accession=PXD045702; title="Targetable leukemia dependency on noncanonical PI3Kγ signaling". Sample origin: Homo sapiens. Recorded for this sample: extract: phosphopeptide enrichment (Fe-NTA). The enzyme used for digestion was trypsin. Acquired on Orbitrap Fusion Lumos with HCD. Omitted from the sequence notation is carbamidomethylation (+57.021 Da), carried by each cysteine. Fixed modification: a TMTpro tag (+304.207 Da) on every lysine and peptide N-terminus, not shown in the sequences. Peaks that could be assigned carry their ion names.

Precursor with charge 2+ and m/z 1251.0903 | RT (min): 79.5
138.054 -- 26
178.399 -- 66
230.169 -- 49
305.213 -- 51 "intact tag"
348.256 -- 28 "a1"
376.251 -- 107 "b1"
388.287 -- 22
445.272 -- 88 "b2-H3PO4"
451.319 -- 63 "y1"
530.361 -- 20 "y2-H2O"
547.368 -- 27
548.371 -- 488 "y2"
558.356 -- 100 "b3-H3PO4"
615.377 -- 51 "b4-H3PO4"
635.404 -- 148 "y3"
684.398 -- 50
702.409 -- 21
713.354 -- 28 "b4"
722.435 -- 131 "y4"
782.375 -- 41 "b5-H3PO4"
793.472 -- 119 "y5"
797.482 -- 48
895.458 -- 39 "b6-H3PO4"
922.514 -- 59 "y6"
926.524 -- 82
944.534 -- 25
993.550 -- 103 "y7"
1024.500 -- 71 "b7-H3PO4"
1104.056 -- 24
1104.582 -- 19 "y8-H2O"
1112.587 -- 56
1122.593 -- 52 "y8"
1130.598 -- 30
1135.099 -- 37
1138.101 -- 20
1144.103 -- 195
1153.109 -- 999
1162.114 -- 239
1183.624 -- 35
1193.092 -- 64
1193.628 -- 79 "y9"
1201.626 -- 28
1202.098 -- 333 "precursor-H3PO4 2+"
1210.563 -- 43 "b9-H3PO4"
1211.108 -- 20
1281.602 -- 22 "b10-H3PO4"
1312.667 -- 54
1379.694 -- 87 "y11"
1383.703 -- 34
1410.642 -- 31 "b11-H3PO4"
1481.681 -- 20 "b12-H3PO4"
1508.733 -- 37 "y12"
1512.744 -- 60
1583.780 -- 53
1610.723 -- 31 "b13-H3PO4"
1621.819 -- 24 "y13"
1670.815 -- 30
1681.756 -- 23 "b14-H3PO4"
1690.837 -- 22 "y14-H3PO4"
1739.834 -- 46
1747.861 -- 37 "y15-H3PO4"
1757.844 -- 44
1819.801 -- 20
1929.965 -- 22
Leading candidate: AS(+79.97)LGS(+79.97)LEGEAEAEASSPK (secure)
Molecular formula: C87[13C]14H169N21[15N]4O43P2
Precursor error: +1.1 ppm
Explained intensity: 51%
Bonds covered: 14 of 17
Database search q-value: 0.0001
Precursor neutral mass: 2500.166 Da